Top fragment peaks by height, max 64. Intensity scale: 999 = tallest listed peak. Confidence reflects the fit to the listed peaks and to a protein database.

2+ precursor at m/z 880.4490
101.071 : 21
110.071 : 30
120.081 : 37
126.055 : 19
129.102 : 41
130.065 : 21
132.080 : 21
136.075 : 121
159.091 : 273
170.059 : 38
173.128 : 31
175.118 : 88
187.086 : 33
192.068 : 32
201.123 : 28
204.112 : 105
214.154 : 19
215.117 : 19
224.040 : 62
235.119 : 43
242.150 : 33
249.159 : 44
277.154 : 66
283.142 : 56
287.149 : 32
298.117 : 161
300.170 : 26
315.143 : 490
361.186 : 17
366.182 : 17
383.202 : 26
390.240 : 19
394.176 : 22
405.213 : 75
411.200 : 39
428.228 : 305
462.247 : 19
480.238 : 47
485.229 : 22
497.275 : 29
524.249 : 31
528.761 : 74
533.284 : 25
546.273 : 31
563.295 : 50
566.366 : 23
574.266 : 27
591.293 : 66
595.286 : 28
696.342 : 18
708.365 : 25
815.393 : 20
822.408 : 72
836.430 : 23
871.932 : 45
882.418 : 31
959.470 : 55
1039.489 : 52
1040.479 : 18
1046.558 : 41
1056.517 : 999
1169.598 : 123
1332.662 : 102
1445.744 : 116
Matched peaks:
Q immonium: 101.071
H immonium: 110.071
Y immonium: 136.075
W immonium: 159.091
y1: 175.118
QL-CO internal: 214.154
PH internal: 235.119
QL internal: 242.150
LY-CO internal: 249.159
LY internal: 277.154
a2: 287.149
b2-NH3: 298.117
b2: 315.143
y3: 361.186
LYI internal: 390.240
QLY internal: 405.213
b3-NH3: 411.200
b3: 428.228
IPHN internal: 462.247
y8²⁺: 480.238
y4: 524.249
y9²⁺: 528.761
PHNLA internal: 533.284
a4: 563.295
b4-NH3: 574.266
b4: 591.293
y5: 595.286
PHNLAY internal: 696.342
y6: 708.365
y7: 822.408
precursor-NH3²⁺: 871.932
y8: 959.470
y9-NH3: 1039.489
y9: 1056.517
y10: 1169.598
y11: 1332.662
y12: 1445.744
Proposed peptide: WQLYIPHNLAYGER - 0.99
Chemical formula: C83H118N22O21
Precursor mass error: -0.4 ppm
Matched intensity: 82%
Bond coverage: 11 of 13

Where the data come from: The protease used was trypsin. The data come from Q Exactive HF.